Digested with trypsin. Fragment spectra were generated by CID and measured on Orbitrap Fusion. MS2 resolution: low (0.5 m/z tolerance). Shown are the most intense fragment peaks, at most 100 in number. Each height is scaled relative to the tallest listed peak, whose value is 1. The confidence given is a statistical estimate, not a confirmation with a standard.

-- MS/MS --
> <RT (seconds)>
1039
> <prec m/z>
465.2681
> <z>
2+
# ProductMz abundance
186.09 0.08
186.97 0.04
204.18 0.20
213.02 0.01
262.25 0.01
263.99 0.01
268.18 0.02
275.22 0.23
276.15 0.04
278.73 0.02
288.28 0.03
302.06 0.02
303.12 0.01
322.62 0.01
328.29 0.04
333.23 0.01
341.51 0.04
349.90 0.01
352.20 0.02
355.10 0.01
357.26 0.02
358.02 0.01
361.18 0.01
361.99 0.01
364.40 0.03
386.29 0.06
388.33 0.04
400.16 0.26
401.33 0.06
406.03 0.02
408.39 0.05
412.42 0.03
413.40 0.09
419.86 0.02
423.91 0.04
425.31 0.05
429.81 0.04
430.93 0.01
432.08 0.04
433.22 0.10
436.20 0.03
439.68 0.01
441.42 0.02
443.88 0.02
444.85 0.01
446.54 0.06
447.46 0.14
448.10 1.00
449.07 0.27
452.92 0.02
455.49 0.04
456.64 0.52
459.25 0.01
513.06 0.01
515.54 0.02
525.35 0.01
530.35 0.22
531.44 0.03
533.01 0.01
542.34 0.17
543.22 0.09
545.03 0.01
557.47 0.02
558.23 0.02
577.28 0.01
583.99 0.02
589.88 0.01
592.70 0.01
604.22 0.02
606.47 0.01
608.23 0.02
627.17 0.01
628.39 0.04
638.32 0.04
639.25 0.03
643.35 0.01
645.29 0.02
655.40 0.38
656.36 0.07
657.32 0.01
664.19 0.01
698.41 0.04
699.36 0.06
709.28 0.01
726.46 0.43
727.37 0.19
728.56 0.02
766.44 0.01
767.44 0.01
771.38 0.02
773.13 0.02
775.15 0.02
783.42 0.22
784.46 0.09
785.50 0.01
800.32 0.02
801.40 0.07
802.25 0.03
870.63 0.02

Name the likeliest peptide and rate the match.
RQDAALAGK [high]

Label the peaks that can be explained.
y2+ at 204.18; b2-NH3+ at 268.18; y3+ at 275.22; y4+ at 388.33; b3+ at 400.16; b3+ iso1 at 401.33; precursor-H2O++ at 456.64; y6+ at 530.35; y6+ iso1 at 531.44; b5+ at 542.34; y7-NH3+ at 628.39; b6-NH3+ at 638.32; b6+ at 655.40; b6+ iso1 at 656.36; a7+ at 698.41; b7+ at 726.46; b7+ iso1 at 727.37; b8+ at 783.42; b8+ iso1 at 784.46

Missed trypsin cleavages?
1, after R1.

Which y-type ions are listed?
y2, y3, y4 and y6.

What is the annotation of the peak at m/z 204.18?
m/z 204.18 corresponds to y2+, i.e. the last 2 residues (GK), charge 1+.

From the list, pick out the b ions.
b3, b5, b6, b7 and b8.